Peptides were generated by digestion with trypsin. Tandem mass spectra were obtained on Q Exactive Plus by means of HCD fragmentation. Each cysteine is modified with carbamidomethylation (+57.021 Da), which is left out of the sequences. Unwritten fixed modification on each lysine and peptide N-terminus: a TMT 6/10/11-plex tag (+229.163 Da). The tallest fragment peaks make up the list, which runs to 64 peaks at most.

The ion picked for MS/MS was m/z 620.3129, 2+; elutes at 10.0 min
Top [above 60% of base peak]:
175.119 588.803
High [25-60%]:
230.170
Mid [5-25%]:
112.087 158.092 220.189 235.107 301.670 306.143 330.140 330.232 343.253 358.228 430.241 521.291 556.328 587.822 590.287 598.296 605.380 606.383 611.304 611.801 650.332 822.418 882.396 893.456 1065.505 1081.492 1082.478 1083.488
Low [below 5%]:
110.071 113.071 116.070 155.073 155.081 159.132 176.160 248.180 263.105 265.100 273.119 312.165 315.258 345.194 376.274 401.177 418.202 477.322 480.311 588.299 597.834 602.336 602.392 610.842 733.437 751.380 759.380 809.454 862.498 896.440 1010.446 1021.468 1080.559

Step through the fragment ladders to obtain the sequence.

The precursor sits at m/z 620.3129 with charge 2+, so the neutral mass is 1238.611 Da.

Here is the y series, read from the C-terminus and starting from water plus a proton (19.018):
y1 175.119: +156.101 = R
y 418.202: +243.083 = a gap consistent with D + Q, or E + N, or G + W
y 590.287: +172.085 = a gap consistent with A + T
y 882.396: +292.109 = a gap consistent with E + Y
Delta mass, final y ion to intact peptide (MH+): 357.22 = Q with the terminal +229.16

The b ladder begins at 1.007 (a proton) and is read from the N-terminus:
b1 358.228: +357.221 = Q with the terminal +229.16
b2 521.291: +163.063 = Y
b3 650.332: +129.041 = E
b4 751.380: +101.048 = T
b5 822.418: +71.038 = A
b6 893.456: +71.038 = A
b8 1065.505: +172.049 = a gap consistent with D + G
(MH+ - H2O) less the final b ion: 156.10 = R

The steps fix QYETAA<172.049>R, where a mass stands for residues that they leave open.

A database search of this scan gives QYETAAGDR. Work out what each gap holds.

Gap 172.049 -> GD (172.048)
Whole peptide: calculated 1238.609 Da, measured 1238.611.

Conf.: high, 99%
Interpreted peaks:
| m/z | ion |
|---|---|
| 112.09 | immonium R-NH3 |
| 158.09 | y1-NH3 |
| 175.12 | y1 |
| 230.17 | tag ion |
| 273.12 | y2-NH3 |
| 330.14 | y3-NH3 |
| 330.23 | a1 |
| 358.23 | b1 |
| 401.18 | y4-NH3 |
| 418.20 | y4 |
| 521.29 | b2 |
| 590.29 | y6 |
| 611.30 | prec-H2O(2+) |
| 611.80 | prec-NH3(2+) |
| 650.33 | b3 |
| 751.38 | b4 |
| 822.42 | b5 |
| 882.40 | y8 |
| 893.46 | b6 |
| 1065.51 | b8 |